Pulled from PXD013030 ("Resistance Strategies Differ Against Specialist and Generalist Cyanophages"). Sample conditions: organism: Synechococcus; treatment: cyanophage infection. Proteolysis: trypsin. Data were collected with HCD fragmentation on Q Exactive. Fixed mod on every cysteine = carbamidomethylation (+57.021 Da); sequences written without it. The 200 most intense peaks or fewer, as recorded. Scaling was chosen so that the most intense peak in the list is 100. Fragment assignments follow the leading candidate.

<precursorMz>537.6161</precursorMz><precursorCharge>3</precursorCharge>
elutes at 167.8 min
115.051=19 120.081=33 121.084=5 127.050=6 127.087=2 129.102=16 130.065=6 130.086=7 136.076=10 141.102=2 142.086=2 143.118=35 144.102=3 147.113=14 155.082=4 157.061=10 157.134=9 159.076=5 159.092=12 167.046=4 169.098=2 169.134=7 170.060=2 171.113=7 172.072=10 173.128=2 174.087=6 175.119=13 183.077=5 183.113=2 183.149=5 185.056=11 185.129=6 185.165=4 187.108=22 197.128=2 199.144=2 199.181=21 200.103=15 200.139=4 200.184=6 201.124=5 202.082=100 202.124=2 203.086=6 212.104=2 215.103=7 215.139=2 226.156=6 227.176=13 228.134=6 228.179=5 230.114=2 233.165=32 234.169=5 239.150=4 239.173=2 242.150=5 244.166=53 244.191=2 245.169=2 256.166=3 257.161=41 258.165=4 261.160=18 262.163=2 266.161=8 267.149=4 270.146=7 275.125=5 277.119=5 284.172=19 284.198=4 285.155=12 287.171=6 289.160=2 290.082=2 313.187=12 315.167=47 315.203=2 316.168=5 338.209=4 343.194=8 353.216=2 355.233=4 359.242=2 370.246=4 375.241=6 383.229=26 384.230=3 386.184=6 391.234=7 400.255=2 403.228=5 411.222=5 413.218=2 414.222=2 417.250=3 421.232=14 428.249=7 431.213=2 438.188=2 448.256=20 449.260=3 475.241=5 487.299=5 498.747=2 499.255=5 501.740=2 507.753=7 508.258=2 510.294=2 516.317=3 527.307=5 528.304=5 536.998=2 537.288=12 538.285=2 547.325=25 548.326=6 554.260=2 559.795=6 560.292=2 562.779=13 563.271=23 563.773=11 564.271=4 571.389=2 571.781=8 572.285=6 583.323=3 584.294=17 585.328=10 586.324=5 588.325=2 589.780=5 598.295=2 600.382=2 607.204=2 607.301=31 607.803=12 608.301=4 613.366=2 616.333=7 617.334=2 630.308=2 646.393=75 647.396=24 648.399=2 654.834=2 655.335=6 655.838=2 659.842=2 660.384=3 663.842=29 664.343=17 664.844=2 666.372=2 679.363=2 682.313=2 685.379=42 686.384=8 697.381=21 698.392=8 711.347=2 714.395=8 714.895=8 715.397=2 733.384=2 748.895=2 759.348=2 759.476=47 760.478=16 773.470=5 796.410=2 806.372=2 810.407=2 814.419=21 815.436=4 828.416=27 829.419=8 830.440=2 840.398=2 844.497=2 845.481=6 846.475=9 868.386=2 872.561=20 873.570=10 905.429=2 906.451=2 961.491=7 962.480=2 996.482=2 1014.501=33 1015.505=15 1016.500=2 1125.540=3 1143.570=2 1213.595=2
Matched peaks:
  147.113 y1 +K
  284.172 y2 +H
  421.232 y3 +H
  584.294 y4 +Y
  697.381 y5 +L
  828.416 y6 +M
  1014.501 y7 +W
  507.753 y7++
  571.781 y8++ +Q
  1213.595 y9 +A
  607.301 y9++
  663.842 y10++ +L
  748.895 y12++ +GI
  115.051 b2 +GG
  172.072 b3 +G
  285.155 b4 +I
  129.102 y1-H2O
  130.086 y1-NH3
  266.161 y2-H2O
  1125.540 y8-NH3
  563.271 y8-NH3++
  267.149 b4-H2O
  655.335 b12-H2O++
  257.161 a4
  228.134 int GGI
  284.198 int GIL
  313.187 int LAQ
  355.233 int GILA
  386.184 int AQW
  431.213 int WML
  438.188 int YHH
  136.076 imm(Y)
  159.092 imm(W)
  258.165 a4 13C
  508.258 y7++ 13C
  563.773 y8-NH3++ 13C
  564.271 y8-NH3++ 13C2
  572.285 y8++ 13C
  607.803 y9++ 13C
  608.301 y9++ 13C2
  655.838 b12-H2O++ 13C
  664.343 y10++ 13C
  664.844 y10++ 13C2
  829.419 y6 13C
  1015.505 y7 13C
  1016.500 y7 13C2
Top candidate: GGGILAQWMLYHHK
Est. probability: 0.65
Runners-up: GGGIIAQWMLYHHK (confidence 0.35)
Mass alone cannot separate the I and L versions.
Measured neutral mass: 1609.826 Da